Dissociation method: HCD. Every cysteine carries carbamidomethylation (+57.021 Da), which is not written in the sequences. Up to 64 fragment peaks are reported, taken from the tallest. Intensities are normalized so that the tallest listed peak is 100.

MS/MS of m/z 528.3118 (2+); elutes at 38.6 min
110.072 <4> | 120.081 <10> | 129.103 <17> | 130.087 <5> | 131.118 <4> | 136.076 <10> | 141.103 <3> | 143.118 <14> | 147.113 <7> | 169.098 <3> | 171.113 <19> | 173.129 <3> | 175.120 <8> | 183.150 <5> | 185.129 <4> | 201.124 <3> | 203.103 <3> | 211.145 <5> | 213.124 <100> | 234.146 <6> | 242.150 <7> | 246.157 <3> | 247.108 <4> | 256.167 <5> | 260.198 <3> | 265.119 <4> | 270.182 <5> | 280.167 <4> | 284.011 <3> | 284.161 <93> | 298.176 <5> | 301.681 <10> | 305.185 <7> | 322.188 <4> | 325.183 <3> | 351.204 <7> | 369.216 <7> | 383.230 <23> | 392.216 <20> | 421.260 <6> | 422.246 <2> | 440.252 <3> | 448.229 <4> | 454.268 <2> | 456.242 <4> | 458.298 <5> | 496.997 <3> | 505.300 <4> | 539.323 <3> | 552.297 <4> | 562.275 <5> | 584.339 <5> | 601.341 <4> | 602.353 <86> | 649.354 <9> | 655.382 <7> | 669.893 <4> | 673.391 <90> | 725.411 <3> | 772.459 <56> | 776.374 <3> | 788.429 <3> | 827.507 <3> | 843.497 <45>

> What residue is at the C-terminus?
It is lysine (K).

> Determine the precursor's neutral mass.
With 1.00728 as the proton mass, (m/z − 1.00728) × 2 = 1054.609 Da.

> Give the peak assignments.
147.11 = y1 +K, 234.15 = y2 +S, 305.19 = y3 +A, 392.22 = y4 +S, 505.30 = y5 +L, 602.35 = y6 +P, 301.68 = y6^2+, 673.39 = y7 +A, 772.46 = y8 +V, 843.50 = y9 +A, 213.12 = b2 +[+42.0106]-AV, 284.16 = b3 +A, 383.23 = b4 +V, 454.27 = b5 +A, 129.10 = y1-18, 130.09 = y1-17, 584.34 = y6-18, 655.38 = y7-18, 185.13 = a2, 256.17 = a3, 141.10 = internal AP-28, 143.12 = internal VA-28, 169.10 = internal AP, 171.11 = internal VA, 173.13 = internal LS-28, 183.15 = internal PL-28, 201.12 = internal LS, 211.15 = internal PL, 242.15 = internal AVA, 270.18 = internal VAV, 280.17 = internal PLS-18, 298.18 = internal PLS, 369.22 = internal APLS

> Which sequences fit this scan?
  [+42.0106]-AVAVAPLSASK	0.99

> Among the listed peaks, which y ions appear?
y1, y2, y3, y4, y5, y6, y7, y8 and y9.

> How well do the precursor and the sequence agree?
+6.4 ppm, based on a calculated m/z of 528.3084.

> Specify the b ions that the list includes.
b2, b3, b4 and b5.

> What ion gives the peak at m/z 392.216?
Assignment for m/z 392.216: y4, i.e. the last 4 residues (SASK), charge 1+.